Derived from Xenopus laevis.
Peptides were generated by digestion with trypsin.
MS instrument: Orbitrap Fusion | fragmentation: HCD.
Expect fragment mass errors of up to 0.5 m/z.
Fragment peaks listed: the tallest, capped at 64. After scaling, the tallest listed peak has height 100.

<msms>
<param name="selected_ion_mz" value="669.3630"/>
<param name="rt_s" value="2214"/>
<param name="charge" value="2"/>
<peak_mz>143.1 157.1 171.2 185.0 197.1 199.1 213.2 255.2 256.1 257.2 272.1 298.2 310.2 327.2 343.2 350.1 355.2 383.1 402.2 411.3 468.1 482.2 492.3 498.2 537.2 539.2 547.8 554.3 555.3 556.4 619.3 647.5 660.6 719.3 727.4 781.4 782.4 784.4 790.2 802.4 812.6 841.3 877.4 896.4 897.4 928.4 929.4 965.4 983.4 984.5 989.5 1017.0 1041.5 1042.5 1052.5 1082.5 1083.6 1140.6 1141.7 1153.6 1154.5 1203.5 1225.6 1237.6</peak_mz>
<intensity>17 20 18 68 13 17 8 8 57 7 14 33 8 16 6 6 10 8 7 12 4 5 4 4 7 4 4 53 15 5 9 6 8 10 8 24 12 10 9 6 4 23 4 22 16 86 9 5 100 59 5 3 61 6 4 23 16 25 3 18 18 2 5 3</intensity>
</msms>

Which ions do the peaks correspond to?
272.1 [y2 +PR]; 343.2 [y3 +A]; 554.3 [y5 +PN]; 781.4 [y7 +LN]; 896.4 [y8 +D]; 983.4 [y9 +S]; 492.3 [y9++]; 1082.5 [y10 +V]; 1153.6 [y11 +A]; 185.0 [b2 +LA]; 256.1 [b3 +A]; 355.2 [b4 +V]; 784.4 [b8]; 255.2 [y2-NH3]; 537.2 [y5-NH3]; 965.4 [y9-H2O]; 539.2 [b6-H2O]; 157.1 [a2]; 327.2 [a4]; 555.3 [y5 13C]; 782.4 [y7 13C]; 897.4 [y8 13C]; 984.5 [y9 13C]; 1083.6 [y10 13C]

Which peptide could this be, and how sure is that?
LAAVSDLNPNAPR (99%)

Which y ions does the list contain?
y2, y3, y5, y7, y8, y9, y10 and y11.

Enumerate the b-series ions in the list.
b2, b3, b4 and b8.

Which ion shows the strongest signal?
Assignment for m/z 983.4: y9, i.e. the last 9 residues (SDLNPNAPR), charge 1+.

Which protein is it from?
Claspin (clspn, Q9DF50), residues 1215 to 1227 (other genes whose proteins hold it: 3).